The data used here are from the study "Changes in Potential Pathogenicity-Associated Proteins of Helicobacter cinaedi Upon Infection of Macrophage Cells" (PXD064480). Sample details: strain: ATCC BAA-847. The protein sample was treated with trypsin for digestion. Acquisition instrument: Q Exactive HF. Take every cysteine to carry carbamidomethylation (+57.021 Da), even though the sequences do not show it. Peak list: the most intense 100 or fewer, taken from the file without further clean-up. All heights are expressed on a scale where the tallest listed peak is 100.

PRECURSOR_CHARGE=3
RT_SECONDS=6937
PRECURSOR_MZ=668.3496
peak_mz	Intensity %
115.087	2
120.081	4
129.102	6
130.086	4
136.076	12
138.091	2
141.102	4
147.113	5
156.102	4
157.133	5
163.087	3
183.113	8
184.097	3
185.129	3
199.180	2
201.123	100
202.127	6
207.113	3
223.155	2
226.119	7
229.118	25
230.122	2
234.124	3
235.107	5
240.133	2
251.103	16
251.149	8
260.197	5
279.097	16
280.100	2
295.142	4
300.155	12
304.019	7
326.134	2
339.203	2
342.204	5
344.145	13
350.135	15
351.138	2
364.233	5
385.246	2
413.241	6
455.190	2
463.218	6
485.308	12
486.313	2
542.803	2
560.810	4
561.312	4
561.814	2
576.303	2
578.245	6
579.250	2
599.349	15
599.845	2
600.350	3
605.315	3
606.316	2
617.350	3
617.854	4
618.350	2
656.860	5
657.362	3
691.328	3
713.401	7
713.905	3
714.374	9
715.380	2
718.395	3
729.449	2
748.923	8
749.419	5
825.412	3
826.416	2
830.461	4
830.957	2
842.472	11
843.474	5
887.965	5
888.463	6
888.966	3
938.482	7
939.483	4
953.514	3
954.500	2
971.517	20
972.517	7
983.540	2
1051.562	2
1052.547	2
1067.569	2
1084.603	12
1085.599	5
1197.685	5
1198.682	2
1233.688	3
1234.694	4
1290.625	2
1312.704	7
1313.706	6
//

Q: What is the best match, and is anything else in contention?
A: DLDYALDLIEKDNPQLK, probability 0.99

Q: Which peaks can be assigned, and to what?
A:
- 201.123: a(2)
- 229.118: b(2)
- 971.517: y(8)
- 251.103: int(DY-CO)
- 279.097: int(DY)
- 350.135: int(DYA)
- 599.349: y(5)
- 344.145: b(3)
- 300.155: int(ALD)
- 136.076: imm(Y)
- 1084.603: y(9)
- 485.308: y(4)
- 842.472: y(7)
- 714.374: y(6)
- 748.923: y(13) 2+
- 1312.704: y(11)
- 713.401: y(12) 2+
- 226.119: int(PQ)
- 972.517: y(8) isotope
- 888.463: y(15) 2+ isotope
- 202.127: a(2) isotope
- 129.102: y(1)-H2O
- 1313.706: y(11) isotope
- 463.218: int(LDYA)
- 413.241: int(ALDL)
- 578.245: b(5)
- 887.965: y(15) 2+
- 342.204: int(LDL)
- 147.113: y(1)
- 235.107: int(YA)
- 1085.599: y(9) isotope
- 843.474: y(7) isotope
- 656.860: y(11) 2+
- 157.133: int(AL-CO)
- 1197.685: y(10)
- 260.197: y(2)
- 749.419: y(13) 2+ isotope
- 130.086: y(1)-NH3
- 713.905: y(12) 2+ isotope
- 657.362: y(11) 2+ isotope
- 691.328: b(6)
- 207.113: int(YA-CO)
- 600.350: y(5) isotope
- 888.966: y(15) 2+ 2nd isotope
- 185.129: int(AL)
- 1198.682: y(10) isotope
- 351.138: int(DYA) isotope
- 542.803: y(9) 2+
- 715.380: y(6) isotope
- 486.313: y(4) isotope
- 280.100: int(DY) isotope
- 326.134: b(3)-H2O
- 230.122: b(2) isotope
- 1067.569: y(9)-NH3
- 339.203: int(PQL)
- 579.250: b(5) isotope
- 455.190: int(DNPQ)

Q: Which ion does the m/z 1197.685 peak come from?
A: The peak at m/z 1197.685 comes from y(10), that is, the last 10 residues (LIEKDNPQLK), charge 1+.

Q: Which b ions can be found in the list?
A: b2, b3, b5 and b6.

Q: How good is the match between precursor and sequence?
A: theoretical_mz=668.3492; error=+0.5 ppm.